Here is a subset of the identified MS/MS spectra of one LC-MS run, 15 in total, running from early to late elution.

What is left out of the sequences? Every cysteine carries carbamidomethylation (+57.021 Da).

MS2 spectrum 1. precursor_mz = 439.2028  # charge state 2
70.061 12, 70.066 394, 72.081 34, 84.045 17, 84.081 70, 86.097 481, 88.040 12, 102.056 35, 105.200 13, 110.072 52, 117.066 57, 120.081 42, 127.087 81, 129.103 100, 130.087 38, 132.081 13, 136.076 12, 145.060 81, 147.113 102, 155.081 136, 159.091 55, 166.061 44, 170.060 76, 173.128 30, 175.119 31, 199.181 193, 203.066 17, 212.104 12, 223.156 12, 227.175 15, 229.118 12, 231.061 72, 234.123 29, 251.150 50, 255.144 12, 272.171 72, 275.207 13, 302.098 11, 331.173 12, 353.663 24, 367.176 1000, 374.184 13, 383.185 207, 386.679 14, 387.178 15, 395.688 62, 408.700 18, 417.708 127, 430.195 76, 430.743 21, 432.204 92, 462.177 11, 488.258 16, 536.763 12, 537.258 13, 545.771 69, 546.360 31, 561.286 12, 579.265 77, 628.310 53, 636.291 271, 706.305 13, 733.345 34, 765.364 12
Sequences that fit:
1. SGPGFCPR, 0.99
Annotation:
70.07: Imm-P
117.07: a2
120.08: Imm-F
127.09: internal GP-CO
145.06: b2
155.08: internal GP
175.12: y1
212.10: internal GPG
255.14: y2-NH3
272.17: y2
367.18: y6^2
395.69: y7^2
430.20: prec-H2O^2
432.20: y3
462.18: internal PGFC
579.27: y4
636.29: y5
733.35: y6

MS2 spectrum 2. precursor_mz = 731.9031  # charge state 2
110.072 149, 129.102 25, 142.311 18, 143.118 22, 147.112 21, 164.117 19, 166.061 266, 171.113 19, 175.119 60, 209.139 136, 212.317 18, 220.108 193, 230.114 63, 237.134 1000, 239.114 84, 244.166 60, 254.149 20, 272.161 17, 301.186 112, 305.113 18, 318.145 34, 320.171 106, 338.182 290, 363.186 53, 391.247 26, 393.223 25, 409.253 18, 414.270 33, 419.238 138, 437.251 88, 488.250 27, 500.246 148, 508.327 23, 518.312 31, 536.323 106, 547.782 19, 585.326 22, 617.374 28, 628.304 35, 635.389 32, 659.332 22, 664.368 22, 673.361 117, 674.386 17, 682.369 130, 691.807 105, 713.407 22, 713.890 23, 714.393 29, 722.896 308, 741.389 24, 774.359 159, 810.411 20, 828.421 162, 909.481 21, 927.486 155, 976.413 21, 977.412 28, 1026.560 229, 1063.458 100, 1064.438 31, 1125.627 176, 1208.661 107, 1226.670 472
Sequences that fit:
1. VHTVVVSLQHSEK, 0.99
Annotation:
110.07: Imm-H
129.10: y1-H2O
147.11: y1
209.14: a2
237.13: b2
239.11: internal HT
320.17: b3-H2O
338.18: b3
363.19: y3
409.25: b8-H2O^2
419.24: b4-H2O
437.25: b4
500.25: y4
508.33: a5
518.31: b5-H2O
536.32: b5
585.33: b11-H2O^2
617.37: b6-H2O
628.30: y5
635.39: b6
673.36: y12-H2O^2
682.37: y12^2
722.90: prec-H2O^2
741.39: y6
810.41: y7-H2O
828.42: y7
909.48: y8-H2O
927.49: y8
1026.56: y9
1125.63: y10
1208.66: y11-H2O
1226.67: y11

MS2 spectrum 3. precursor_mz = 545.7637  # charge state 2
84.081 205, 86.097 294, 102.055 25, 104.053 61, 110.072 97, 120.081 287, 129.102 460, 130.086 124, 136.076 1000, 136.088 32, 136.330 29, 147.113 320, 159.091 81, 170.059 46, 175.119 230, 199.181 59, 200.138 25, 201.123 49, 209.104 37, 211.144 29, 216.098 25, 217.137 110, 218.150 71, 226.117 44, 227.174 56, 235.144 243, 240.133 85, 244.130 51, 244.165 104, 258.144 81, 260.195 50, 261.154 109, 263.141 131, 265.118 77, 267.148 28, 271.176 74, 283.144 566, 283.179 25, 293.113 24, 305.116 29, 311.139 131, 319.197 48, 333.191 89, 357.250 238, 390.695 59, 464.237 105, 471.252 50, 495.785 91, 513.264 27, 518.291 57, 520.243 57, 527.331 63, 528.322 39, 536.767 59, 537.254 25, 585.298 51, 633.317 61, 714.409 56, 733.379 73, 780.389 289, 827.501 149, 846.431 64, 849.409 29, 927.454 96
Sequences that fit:
1. YFFDKENK, 0.99
Annotation:
84.08: Imm-K-NH3
102.06: Imm-E
120.08: Imm-F
129.10: y1-H2O
130.09: y1-NH3
136.08: Imm-Y
147.11: y1
240.13: internal KE-H2O
244.13: y2-NH3
258.14: internal KE
261.15: y2
283.14: a2
311.14: b2
390.70: y6^2
464.24: y7^2
518.29: y4
520.24: internal FDKE
536.77: prec-H2O^2
537.25: prec-NH3^2
633.32: y5
780.39: y6
927.45: y7

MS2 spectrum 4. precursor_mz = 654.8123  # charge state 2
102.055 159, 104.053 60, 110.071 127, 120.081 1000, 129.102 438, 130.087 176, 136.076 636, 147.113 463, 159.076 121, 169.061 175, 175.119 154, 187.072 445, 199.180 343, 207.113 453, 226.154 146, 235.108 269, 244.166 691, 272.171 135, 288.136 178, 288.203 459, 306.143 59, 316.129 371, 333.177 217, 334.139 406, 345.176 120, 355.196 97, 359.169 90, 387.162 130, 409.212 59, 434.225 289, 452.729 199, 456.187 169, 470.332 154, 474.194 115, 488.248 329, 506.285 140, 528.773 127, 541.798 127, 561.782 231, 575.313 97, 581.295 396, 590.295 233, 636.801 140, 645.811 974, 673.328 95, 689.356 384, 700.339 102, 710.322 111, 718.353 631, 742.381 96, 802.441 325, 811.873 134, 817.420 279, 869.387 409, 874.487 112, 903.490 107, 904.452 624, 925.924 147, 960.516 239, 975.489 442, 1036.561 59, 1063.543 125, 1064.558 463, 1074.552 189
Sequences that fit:
1. EGFASVHFTGEK, 0.99
Annotation:
102.06: a1
110.07: Imm-H
120.08: Imm-F
129.10: y1-H2O
130.09: y1-NH3
147.11: y1
159.08: a2
169.06: b2-H2O
187.07: b2
306.14: a3
316.13: b3-H2O
333.18: y3
334.14: b3
387.16: b4-H2O
409.21: y7^2
434.23: y4
452.73: y8^2
474.19: b5-H2O
488.25: y9^2
561.78: y10^2
581.30: y5
590.30: y11^2
645.81: prec-H2O^2
700.34: y6-H2O
710.32: b7-H2O
718.35: y6
817.42: y7
904.45: y8
975.49: y9

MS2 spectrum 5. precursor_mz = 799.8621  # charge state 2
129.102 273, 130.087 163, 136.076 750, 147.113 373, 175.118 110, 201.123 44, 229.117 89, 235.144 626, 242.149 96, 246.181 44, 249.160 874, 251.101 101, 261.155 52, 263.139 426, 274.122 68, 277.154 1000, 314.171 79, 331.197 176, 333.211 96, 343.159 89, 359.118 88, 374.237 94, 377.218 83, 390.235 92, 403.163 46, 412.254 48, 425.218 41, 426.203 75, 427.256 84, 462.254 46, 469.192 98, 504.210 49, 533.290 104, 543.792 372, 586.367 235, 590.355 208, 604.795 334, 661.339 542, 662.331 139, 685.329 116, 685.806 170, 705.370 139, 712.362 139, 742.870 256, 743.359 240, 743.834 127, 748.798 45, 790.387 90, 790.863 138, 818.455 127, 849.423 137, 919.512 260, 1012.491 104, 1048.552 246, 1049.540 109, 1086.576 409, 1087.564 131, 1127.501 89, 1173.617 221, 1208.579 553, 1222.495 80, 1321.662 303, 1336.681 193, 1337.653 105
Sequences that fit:
1. IDNEDYHTSFVMK, 0.98
Annotation:
129.10: y1-H2O
130.09: y1-NH3
136.08: Imm-Y
147.11: y1
201.12: a2
229.12: b2
343.16: b3
377.22: y3
425.22: y7^2
685.81: y11^2
712.36: y6
790.86: prec-H2O^2
849.42: y7
1012.49: y8
1127.50: y9
1222.50: b10
Apparently also in the isolation window: YVYSPNQTITTPSK/2 at m/z 799.91, with b2 263.14, y3 331.20, b3 426.20, y5 533.29, y10 1086.58

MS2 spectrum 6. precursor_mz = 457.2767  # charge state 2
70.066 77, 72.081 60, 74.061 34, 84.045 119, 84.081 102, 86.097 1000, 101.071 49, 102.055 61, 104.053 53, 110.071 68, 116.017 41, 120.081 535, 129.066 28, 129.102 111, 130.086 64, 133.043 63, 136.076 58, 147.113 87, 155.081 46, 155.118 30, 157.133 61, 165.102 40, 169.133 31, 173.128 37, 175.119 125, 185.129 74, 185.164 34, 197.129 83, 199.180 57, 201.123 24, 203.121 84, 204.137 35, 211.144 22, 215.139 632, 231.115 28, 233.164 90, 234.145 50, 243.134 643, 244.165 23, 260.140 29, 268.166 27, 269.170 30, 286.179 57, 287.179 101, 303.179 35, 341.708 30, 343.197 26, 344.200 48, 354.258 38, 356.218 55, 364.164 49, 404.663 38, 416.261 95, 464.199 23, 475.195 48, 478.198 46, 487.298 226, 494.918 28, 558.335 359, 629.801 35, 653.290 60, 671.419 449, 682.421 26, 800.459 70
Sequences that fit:
1. LELAALQR, 0.99
Annotation:
84.05: Imm-E-H2O
86.10: Imm-L/I
101.07: Imm-Q
102.06: Imm-E
157.13: internal LA-CO
175.12: y1
185.13: internal LA
215.14: a2
243.13: b2
303.18: y2
356.22: b3
416.26: y3
487.30: y4
558.34: y5
671.42: y6
800.46: y7

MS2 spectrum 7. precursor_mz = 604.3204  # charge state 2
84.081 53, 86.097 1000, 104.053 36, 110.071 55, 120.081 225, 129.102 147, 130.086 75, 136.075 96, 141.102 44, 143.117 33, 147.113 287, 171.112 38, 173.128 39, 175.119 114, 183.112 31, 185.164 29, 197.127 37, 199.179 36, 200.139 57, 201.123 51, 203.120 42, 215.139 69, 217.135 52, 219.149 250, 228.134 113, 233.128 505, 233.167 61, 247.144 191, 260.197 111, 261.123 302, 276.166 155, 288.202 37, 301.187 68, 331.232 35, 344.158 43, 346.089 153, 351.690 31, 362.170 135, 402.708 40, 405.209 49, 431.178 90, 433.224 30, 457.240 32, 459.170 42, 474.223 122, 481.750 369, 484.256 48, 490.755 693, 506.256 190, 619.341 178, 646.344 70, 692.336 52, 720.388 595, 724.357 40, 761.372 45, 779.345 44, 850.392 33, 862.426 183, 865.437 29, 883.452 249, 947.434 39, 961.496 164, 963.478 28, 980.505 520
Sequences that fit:
1. GGIPYTITETR, 0.99
Annotation:
86.10: Imm-L/I
136.08: Imm-Y
143.12: internal GI-CO
171.11: internal GI
175.12: y1
197.13: internal TI-H2O
200.14: a3
215.14: internal TI
228.13: b3
233.13: internal PY-CO
261.12: internal PY
276.17: y2
344.16: internal PYT-H2O
351.69: y6-H2O^2
362.17: internal PYT
405.21: y3
433.22: y7-H2O^2
481.75: y8-H2O^2
490.76: y8^2
506.26: y4
619.34: y5
720.39: y6
865.44: y7-H2O
883.45: y7
963.48: y8-NH3
980.51: y8

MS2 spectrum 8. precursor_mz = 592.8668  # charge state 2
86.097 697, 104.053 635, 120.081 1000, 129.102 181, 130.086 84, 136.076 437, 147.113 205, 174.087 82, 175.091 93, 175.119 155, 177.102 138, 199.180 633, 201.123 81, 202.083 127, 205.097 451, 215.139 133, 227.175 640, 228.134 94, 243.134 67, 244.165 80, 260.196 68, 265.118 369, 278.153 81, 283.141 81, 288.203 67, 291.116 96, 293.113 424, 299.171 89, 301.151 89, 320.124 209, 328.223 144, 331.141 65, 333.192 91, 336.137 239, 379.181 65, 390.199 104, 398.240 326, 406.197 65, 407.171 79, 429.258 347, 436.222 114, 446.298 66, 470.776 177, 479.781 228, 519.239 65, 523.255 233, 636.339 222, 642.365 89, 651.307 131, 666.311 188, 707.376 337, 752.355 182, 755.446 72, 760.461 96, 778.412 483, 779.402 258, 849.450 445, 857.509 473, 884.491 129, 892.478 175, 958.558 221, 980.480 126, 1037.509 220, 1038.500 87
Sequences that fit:
1. LLTPSQVSVLK, 0.99
Annotation:
86.10: Imm-L/I
129.10: y1-H2O
130.09: y1-NH3
147.11: y1
199.18: a2
227.18: b2
260.20: y2
328.22: b3
429.26: y8^2
446.30: y4
470.78: y9-H2O^2
479.78: y9^2
760.46: y7
857.51: y8
958.56: y9
Apparently also in the isolation window: FGMAAALSGTMK/2 at m/z 592.79, with b2 205.10, y2 278.15, b3 336.14, b4 407.17, y4 436.22, y5 523.26, y6 636.34, y7 707.38, y8 778.41, y9 849.45, y11 1037.51

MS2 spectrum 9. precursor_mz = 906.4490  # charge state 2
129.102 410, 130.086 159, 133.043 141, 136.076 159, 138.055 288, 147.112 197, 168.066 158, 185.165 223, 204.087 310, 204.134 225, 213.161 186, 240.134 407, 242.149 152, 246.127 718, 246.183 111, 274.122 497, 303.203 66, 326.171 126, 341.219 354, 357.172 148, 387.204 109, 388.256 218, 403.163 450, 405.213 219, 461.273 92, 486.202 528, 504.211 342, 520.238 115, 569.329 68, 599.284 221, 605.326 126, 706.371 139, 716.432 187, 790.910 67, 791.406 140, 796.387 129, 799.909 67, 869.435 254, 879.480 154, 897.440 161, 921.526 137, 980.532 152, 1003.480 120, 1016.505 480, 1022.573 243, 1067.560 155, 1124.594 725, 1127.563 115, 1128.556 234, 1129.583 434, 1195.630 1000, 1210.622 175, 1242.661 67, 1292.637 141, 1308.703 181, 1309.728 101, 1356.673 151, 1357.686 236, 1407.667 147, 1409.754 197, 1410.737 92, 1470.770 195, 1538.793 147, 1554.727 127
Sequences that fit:
1. EKFDYIFYTGSSAVGK, 0.99
Annotation:
129.10: y1-H2O
130.09: y1-NH3
136.08: Imm-Y
147.11: y1
204.13: y2
240.13: b2-H2O
303.20: y3
387.20: b3-H2O
405.21: b3
461.27: y5
520.24: b4
605.33: y7
706.37: y8
796.39: b6
869.44: y9
897.44: prec-H2O^2
1016.51: y10
1129.58: y11
1292.64: y12
1407.67: y13
1554.73: y14

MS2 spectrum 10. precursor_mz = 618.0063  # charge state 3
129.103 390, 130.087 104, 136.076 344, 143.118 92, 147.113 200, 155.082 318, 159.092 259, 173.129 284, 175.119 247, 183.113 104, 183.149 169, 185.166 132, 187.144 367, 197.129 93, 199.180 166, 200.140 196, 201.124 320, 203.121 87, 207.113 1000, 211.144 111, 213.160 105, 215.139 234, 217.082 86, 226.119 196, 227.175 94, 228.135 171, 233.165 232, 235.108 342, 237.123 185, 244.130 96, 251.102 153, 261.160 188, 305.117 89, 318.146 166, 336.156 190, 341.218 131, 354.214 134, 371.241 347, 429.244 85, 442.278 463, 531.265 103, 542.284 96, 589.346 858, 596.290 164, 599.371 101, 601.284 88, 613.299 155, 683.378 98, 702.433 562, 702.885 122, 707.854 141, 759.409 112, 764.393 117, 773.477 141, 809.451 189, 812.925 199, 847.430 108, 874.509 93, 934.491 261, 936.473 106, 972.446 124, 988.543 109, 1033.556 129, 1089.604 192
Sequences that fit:
1. SFTLADKTNTALFAPVR, 0.99
Annotation:
175.12: y1
187.14: internal TL-CO
197.13: internal PV
207.11: a2
215.14: internal TL
233.17: internal LF-CO
235.11: b2
244.13: internal DK
261.16: internal LF
318.15: b3-H2O
336.16: b3
354.21: y3-NH3
371.24: y3
429.24: y8-NH3^2
442.28: y4
531.27: b10-H2O^2
589.35: y5
702.43: y6
773.48: y7
809.45: y15^2
847.43: b8-NH3
874.51: y8
1089.60: y10

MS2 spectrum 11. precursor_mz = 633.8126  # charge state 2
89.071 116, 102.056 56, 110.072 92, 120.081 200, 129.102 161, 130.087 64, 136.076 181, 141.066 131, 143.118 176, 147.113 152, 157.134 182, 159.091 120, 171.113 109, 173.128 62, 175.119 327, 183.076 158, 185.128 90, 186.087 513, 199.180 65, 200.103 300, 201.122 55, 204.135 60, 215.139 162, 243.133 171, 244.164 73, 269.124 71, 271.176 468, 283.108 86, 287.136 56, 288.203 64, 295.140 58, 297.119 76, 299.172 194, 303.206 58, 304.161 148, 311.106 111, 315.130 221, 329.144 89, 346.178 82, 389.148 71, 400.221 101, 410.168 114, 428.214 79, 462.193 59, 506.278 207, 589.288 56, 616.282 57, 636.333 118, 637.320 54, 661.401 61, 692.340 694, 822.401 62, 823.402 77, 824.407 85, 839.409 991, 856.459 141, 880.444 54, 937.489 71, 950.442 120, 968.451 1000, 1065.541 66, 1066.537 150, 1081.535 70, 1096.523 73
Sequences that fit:
1. GGAIEFGESMLR, 0.99
Annotation:
102.06: Imm-E
120.08: Imm-F
157.13: internal AI-CO
175.12: y1
185.13: internal AI
186.09: b3
215.14: internal IE-CO
243.13: internal IE
271.18: y2-NH3
288.20: y2
299.17: b4
400.22: a5
428.21: b5
506.28: y4
692.34: y6
839.41: y7
950.44: y8-H2O
968.45: y8
1081.54: y9

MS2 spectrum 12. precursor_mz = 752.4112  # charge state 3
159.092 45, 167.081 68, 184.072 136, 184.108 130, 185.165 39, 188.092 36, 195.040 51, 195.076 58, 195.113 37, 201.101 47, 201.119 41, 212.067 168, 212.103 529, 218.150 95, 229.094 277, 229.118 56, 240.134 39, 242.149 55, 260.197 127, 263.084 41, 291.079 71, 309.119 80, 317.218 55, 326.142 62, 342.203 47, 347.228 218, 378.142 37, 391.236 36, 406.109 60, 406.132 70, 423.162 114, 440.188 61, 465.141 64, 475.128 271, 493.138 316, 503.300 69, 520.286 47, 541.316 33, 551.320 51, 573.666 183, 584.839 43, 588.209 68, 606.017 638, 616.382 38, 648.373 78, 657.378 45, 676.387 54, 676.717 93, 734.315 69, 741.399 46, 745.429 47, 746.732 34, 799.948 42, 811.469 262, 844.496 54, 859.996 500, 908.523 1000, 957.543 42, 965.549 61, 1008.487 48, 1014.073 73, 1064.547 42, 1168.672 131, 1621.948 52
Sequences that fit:
1. NNPNPPPVEKPNIVEIWVAK, 0.99
Annotation:
159.09: Imm-W
184.11: internal NP-CO
195.11: internal PP
201.10: a2
212.07: b2-NH3
212.10: internal NP
218.15: y2
229.09: b2
229.12: internal VE
309.12: b3-NH3
317.22: y3
326.14: b3
342.20: internal IVE
391.24: internal PPPV
423.16: b4-NH3
440.19: b4
503.30: y4
551.32: internal PPVEK
584.84: y10^2
616.38: y5
648.37: internal PPPVEK
676.39: y18^3
676.72: y18^3 13C
745.43: y6
746.73: prec-NH3^3
811.47: y14^2
844.50: y7
860.00: y15^2
908.52: y16^2
965.55: y17^2
1014.07: y18^2
1168.67: y10
1621.95: y14

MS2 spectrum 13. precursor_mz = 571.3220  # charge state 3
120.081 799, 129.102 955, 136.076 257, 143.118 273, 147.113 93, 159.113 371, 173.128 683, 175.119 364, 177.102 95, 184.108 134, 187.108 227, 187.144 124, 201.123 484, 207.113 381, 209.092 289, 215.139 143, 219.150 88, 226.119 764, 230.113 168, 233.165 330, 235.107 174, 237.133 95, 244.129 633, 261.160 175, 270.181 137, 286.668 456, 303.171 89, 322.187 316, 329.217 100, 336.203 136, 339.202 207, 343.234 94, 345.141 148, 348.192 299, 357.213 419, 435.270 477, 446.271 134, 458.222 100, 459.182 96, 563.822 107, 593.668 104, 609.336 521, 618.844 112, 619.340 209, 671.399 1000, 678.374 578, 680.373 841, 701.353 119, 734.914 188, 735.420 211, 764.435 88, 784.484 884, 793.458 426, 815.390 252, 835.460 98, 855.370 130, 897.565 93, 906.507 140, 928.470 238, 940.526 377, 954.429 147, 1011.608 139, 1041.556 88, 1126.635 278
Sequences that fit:
1. DKITQDNILVHIFR, 0.99
Annotation:
120.08: Imm-F
175.12: y1
187.14: internal IT-CO
215.14: internal IT
226.12: b2-H2O
230.11: internal TQ
233.17: internal IF-CO
237.13: internal VH
244.13: b2
261.16: internal IF
286.67: y4^2
322.19: y2
329.22: a3
336.20: y5^2
339.20: b3-H2O
343.23: internal KIT
345.14: internal TQD
357.21: b3
435.27: y3
458.22: internal ITQD
459.18: internal TQDN
563.82: y9^2
618.84: y10-H2O^2
619.34: y10-NH3^2
671.40: y5
678.37: y11^2
734.91: y12^2
735.42: y12^2 13C
784.48: y6
815.39: b7
897.57: y7
928.47: b8
1011.61: y8
1041.56: b9
1126.64: y9

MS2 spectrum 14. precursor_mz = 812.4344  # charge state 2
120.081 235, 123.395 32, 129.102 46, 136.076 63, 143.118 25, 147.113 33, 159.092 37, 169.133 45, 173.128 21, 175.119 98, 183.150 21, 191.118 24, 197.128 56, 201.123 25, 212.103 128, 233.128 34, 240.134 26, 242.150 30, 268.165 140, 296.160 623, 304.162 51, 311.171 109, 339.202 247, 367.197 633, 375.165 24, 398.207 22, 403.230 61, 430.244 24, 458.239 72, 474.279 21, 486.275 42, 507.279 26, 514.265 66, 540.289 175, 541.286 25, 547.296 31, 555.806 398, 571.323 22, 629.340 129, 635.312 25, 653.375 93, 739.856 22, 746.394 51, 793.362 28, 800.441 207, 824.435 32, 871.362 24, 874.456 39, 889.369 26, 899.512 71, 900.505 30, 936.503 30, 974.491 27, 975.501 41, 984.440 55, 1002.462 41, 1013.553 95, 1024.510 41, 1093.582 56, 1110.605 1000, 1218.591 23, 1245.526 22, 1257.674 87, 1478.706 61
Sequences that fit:
1. [-17.0265]-QLAAFPNVFIHVER, 0.99
Annotation:
120.08: Imm-F
175.12: y1
197.13: a2
212.10: internal PN
268.17: a3
296.16: b3
304.16: y2
311.17: internal PNV
339.20: a4
367.20: b4
403.23: y3
458.24: internal FPNV
486.28: a5
507.28: y8^2
514.27: b5
540.29: y4
547.30: y9-NH3^2
555.81: y9^2
571.32: internal PNVFI
629.34: y10^2
653.38: y5
800.44: y6
824.44: b8
899.51: y7
1013.55: y8
1093.58: y9-NH3
1110.61: y9
1257.67: y10

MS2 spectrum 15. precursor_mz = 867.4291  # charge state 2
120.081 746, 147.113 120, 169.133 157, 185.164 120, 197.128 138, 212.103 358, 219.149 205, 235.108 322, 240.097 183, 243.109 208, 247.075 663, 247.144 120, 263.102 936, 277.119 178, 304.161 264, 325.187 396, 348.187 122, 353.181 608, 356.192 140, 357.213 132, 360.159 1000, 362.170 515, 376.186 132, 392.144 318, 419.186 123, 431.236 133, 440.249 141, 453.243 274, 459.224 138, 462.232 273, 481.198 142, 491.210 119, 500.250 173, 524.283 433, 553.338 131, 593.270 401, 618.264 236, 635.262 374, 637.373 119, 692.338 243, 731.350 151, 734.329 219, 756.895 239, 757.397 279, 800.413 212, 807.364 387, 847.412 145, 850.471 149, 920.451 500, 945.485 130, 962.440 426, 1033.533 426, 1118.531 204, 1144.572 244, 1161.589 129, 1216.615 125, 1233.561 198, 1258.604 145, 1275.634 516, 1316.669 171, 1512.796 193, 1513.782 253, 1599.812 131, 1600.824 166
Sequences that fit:
1. MDLVNQLLDVMNNSK, 0.99
Annotation:
147.11: y1
247.08: b2
348.19: y3
356.19: internal NQL
360.16: b3
459.22: b4
462.23: y4
593.27: y5
692.34: y6
807.36: y7
920.45: y8
1033.53: y9
1144.57: y10-NH3
1161.59: y10
1258.60: y11-NH3
1275.63: y11

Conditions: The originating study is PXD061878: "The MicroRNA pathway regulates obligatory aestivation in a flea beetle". The sample analysed here came from Psylliodes chrysocephalus. The proteins underwent trypsin digestion. How were the spectra acquired? On Q Exactive, using HCD.